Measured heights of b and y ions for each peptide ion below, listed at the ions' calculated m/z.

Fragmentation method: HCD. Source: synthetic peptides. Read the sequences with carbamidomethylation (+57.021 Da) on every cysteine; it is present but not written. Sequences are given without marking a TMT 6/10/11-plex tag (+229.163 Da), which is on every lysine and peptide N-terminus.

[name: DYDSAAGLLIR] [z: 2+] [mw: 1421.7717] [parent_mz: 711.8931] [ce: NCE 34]
# Peak m/z	Height	assignment
623.287	999	b3
800.499	959	y8
175.119	859	y1
345.197	569	b1
909.415	539	b7
1022.499	410	b8
1078.589	300	y10
1135.583	230	b9
781.357	190	b5
508.260	130	b2
852.394	130	b6
915.526	130	y9
642.430	100	y6
710.319	100	b4
713.467	100	y7
571.393	90	y5
1248.667	90	b10
288.203	80	y2
401.287	60	y3
514.371	20	y4

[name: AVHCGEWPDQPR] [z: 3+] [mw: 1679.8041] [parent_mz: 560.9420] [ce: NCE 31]
# Peak m/z	Height	assignment
612.310	999	y5
442.218	779	b6 2+
537.335	330	b3
798.389	310	y6
400.230	260	y3
535.258	260	b7 2+
349.186	240	b4 2+
400.276	230	b2
984.453	210	y8
377.697	170	b5 2+
883.429	170	b6
175.119	160	y1
306.659	150	y5 2+
927.432	120	y7
269.171	110	b3 2+
272.172	100	y2
641.298	100	b9 2+
515.257	50	y4
399.698	40	y6 2+
1144.484	40	y9
301.207	30	b1
572.746	30	y9 2+
697.365	30	b4
1069.509	30	b7

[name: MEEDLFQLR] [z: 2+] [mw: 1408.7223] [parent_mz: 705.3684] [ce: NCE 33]
# Peak m/z	Height	assignment
734.323	999	b4
676.414	909	y5
175.119	450	y1
847.407	410	b5
994.475	250	b6
1122.534	230	b7
361.211	190	b1
490.253	160	b2
1049.526	160	y8
1235.618	130	b8
920.484	120	y7
619.296	110	b3
791.441	110	y6
288.203	60	y2
563.330	60	y4
416.262	40	y3

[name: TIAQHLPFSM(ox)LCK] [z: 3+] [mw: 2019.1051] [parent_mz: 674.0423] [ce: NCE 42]
# Peak m/z	Height	assignment
643.398	999	b4
515.339	460	b3
536.306	290	y2
444.302	240	b2
376.276	220	y1
390.732	220	b5 2+
331.218	150	b1
649.390	140	y3
780.457	130	b5
447.274	30	b6 2+
564.293	20	y7 2+
883.458	20	y5
893.541	20	b6
1127.579	10	y7

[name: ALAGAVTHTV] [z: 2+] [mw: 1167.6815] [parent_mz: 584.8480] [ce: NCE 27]
# Peak m/z	Height	assignment
526.309	999	b9 2+
475.785	559	b8 2+
110.071	290	imm(H)
813.503	280	b7
356.193	200	y3
712.456	170	b6
613.387	100	b5
457.241	80	y4
219.134	70	y2
301.207	30	b1
414.291	30	b2
542.350	30	b4
485.328	20	b3
556.309	20	y5
950.562	20	b8

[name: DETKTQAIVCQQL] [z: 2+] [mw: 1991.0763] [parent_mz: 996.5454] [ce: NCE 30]
# Peak m/z	Height	assignment
673.390	999	b8 2+
722.924	949	b9 2+
930.998	819	b12 2+
866.969	709	b11 2+
616.848	669	b7 2+
802.940	480	b10 2+
1345.773	290	b8
1444.841	260	b9
1232.689	200	b7
345.197	190	b1
548.250	190	y4
581.329	180	b6 2+
260.160	140	y2
474.240	110	b2
1161.652	100	b6
388.219	80	y3
647.318	60	y5
1033.593	50	b5
575.287	40	b3
1732.930	30	b11
760.402	20	y6
1518.851	20	y11
1647.894	20	y12
132.102	10	y1
831.439	10	y7
959.498	10	y8
1417.803	10	y10

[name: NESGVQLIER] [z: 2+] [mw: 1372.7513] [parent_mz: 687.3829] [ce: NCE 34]
# Peak m/z	Height	assignment
844.436	999	b6
175.119	909	y1
957.520	749	b7
901.510	629	y8
716.378	589	b5
1199.647	549	b9
473.256	420	b2
617.309	390	b4
1070.604	340	b8
344.213	320	b1
1030.553	310	y9
814.478	170	y7
560.288	140	b3
304.162	120	y2
658.388	120	y5
530.330	100	y4
417.246	70	y3
757.457	40	y6

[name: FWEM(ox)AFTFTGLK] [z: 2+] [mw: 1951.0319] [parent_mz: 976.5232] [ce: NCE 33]
# Peak m/z	Height	assignment
377.239	999	b1
376.276	979	y1
692.361	719	b3
546.381	559	y3
895.545	539	y6
647.429	500	y4
563.318	430	b2
794.497	430	y5
1042.613	350	y7
1113.651	280	y8
489.360	170	y2
839.396	170	b4
910.433	170	b5
1057.501	160	b6
1576.771	90	b11
1158.549	80	b7
1389.729	70	y10
1260.686	60	y9
1575.808	60	y11
1305.618	50	b8
1406.665	40	b9

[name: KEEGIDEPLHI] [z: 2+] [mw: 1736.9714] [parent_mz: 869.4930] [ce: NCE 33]
# Peak m/z	Height	assignment
269.161	999	y2
735.416	719	b9 2+
1130.646	539	b6
565.827	500	b6 2+
803.946	500	b10 2+
678.874	480	b8 2+
630.348	430	b7 2+
1259.688	320	b7
479.298	290	y4
1469.825	290	b9
608.340	130	y5
845.513	110	b3
587.428	90	b1
1015.619	70	b5
716.471	60	b2
382.245	50	y3
1356.741	40	b8
893.473	30	y8
902.535	30	b4
508.313	20	b5 2+
723.367	20	y6

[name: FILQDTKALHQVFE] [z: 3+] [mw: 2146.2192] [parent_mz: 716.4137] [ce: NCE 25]
# Peak m/z	Height	assignment
813.493	999	b10 2+
744.963	857	b9 2+
651.374	333	y9 2+
652.903	285	b7 2+
659.315	285	y5
522.256	238	y4
688.421	190	b8 2+
846.492	190	b5
877.522	190	b11 2+
295.129	143	y2
927.056	143	b12 2+
148.060	95	y1
731.465	95	b4
772.399	95	y6

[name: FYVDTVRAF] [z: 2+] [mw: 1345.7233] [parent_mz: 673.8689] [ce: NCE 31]
# Peak m/z	Height	assignment
754.397	999	b4
593.341	899	y5
555.811	460	b7 2+
970.499	370	y8
855.445	350	b5
377.239	220	b1
540.302	160	b2
639.370	150	b3
954.513	150	b6
807.436	120	y7
708.367	100	y6
166.086	70	y1
237.123	60	y2
591.329	50	b8 2+
492.293	40	y4
393.224	30	y3

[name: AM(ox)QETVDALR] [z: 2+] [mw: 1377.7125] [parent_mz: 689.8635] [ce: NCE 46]
# Peak m/z	Height	assignment
359.240	999	y3
175.119	899	y1
301.207	340	b1
674.383	130	y6
573.336	120	y5
288.203	80	y2
474.267	80	y4
448.243	60	b2
931.484	60	y8
803.426	50	y7
576.301	40	b3
705.344	30	b4
806.392	30	b5
1020.487	20	b7

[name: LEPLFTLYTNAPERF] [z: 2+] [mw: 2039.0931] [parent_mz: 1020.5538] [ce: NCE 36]
# Peak m/z	Height	assignment
472.297	999	b2
343.254	559	b1
1568.811	280	y13
322.187	160	y2
1421.788	130	b10
930.550	120	b6
1043.634	120	b7
548.283	110	y4
1211.605	110	y10
619.320	100	y5
829.502	100	b5
682.434	90	b4
834.410	90	y7
569.350	80	b3
1358.674	80	y11
1697.853	70	y14

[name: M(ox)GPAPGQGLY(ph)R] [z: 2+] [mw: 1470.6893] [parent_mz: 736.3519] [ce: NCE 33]
# Peak m/z	Height	assignment
602.317	999	b4
870.387	979	y7
377.206	869	b1
175.119	629	y1
1095.498	579	y10
434.227	420	b2
588.254	300	y4
1038.477	300	y9
884.450	140	b7
941.471	130	b8
418.149	100	y2
773.334	100	y6
1297.585	100	b10
756.391	90	b6
1054.555	80	b9
435.697	60	y7 2+
548.253	30	y10 2+
716.313	30	y5
531.233	20	y3